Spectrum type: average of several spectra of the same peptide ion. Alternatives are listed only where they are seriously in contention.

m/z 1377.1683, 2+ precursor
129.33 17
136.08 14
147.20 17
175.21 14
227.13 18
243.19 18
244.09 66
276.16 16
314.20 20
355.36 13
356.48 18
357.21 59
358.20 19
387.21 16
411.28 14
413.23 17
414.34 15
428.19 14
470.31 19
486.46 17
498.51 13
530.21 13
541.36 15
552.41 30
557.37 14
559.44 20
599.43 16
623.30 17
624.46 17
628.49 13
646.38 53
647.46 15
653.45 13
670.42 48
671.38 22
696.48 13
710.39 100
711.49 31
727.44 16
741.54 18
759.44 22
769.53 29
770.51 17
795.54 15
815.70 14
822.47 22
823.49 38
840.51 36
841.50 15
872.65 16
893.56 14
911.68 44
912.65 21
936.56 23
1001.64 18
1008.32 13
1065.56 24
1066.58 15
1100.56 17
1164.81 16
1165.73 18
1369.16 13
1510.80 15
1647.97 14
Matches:
1. DQIIEAVAAMSVM(+15.99)DVVELISAM(+15.99)EEK (0.80)
2. DQIIEAVAAM(+15.99)SVMDVVELISAM(+15.99)EEK (0.15)
Same sequence; the site is what is uncertain.
What each peak is, taking the likeliest candidate: {"710.39": "y6", "244.09": "b2", "357.21": "b3", "670.42": "b6", "911.68": "b9", "823.49": "y7", "840.51": "b8", "711.49": "y6 13C", "552.41": "y4", "769.53": "b7", "1065.56": "y9", "936.56": "y8", "671.38": "b6 13C", "822.47": "b8-H2O", "912.65": "b9 13C", "358.20": "b3 13C", "470.31": "b4", "741.54": "a7", "227.13": "b2-NH3", "623.30": "y5", "147.20": "y1", "770.51": "b7 13C", "599.43": "b5", "276.16": "y2", "387.21": "y3-H2O", "841.50": "b8 13C", "1066.58": "y9 13C", "893.56": "b9-H2O", "653.45": "b6-NH3"}

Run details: The sample was obtained from Zea mays. Fragmentation: HCD. Fragment masses are of low resolution, good to about 0.5 m/z.